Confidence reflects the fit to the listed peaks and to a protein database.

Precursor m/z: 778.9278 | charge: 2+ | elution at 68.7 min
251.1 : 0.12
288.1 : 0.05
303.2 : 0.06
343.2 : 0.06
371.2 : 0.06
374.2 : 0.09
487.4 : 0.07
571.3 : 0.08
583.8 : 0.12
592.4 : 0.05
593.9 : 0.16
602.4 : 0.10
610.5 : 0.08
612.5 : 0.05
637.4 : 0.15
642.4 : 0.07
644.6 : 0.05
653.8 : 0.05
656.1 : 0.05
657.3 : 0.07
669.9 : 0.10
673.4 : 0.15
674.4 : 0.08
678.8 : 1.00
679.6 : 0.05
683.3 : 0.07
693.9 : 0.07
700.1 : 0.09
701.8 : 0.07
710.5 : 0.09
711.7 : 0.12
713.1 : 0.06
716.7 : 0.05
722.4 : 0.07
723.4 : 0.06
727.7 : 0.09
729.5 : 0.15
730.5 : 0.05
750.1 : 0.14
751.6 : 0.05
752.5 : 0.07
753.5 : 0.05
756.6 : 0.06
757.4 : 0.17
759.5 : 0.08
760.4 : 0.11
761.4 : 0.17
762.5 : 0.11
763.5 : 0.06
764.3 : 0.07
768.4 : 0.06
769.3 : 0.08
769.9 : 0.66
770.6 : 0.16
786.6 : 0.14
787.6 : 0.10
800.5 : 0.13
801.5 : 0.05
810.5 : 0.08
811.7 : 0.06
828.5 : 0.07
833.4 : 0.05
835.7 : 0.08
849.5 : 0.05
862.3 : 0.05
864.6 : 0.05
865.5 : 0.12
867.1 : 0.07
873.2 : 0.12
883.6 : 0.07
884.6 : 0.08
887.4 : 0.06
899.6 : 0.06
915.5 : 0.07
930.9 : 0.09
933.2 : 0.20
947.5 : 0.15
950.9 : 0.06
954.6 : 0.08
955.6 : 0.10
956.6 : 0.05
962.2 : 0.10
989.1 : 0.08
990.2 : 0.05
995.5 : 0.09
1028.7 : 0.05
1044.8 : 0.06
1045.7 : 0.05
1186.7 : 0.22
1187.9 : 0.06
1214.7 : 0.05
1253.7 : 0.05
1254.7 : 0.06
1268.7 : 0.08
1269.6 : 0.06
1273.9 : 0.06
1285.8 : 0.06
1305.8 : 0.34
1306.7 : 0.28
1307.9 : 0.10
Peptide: GLLSPAAFASALDAPR (99%)
Modifications: none; Formula: C70H113N19O21; Calculated monoisotopic mass: 1555.8358 Da; Intensity explained: 27%; Bonds covered: 10 of 15; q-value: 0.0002; Organism: Acidithiobacillus caldus; Measured neutral mass: 1555.841 Da; Residues whose order the peaks leave open: G1-L2, P5-A7, L12-D13, P15-R16
Annotation:
343.2: y3
371.2: b4
571.3: y5
592.4: b7-H2O
593.9: y12++
610.5: b7
637.4: y13++
642.4: y6
693.9: y14++
729.5: y7
730.5: y7 13C
757.4: b8
769.9: prec-H2O++
800.5: y8
801.5: y8 13C
810.5: b9-H2O
828.5: b9
915.5: b10
947.5: y9
1186.7: y12
1187.9: y12 13C
1214.7: b13
1273.9: y13
1285.8: b14

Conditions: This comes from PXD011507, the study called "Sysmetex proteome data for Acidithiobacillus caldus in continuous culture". The sample analysed here came from Acidithiobacillus caldus. Conditions of this sample: strain: DSM 8584; genome: GCF_000175575.2; setting: axenic continuous culture, 38 °C; medium: Mackintosh basal salt medium with 5 mM potassium tetrathionate, pH 2.0. Protein cleavage by trypsin. Fragment spectra were generated by CID and measured on LTQ Orbitrap Elite. Fragment tolerance: 0.5 m/z.